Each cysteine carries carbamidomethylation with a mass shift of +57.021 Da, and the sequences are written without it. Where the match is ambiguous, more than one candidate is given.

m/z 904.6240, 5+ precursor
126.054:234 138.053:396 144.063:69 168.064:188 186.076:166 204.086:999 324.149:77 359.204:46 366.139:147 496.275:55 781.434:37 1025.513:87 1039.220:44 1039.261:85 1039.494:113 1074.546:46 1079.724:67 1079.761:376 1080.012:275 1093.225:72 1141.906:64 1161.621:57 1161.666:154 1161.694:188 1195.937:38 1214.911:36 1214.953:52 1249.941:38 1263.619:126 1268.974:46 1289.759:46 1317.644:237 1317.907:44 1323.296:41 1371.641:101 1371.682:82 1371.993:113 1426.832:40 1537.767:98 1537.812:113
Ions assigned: -
ID: not identified
Observed mass: 4518.084 Da

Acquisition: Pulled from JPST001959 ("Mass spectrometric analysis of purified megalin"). Sample origin: Rattus rattus. Experimental condition: extract: purified megalin with co-purified proteins. The protease here was trypsin. The spectra were recorded on TripleTOF 5600.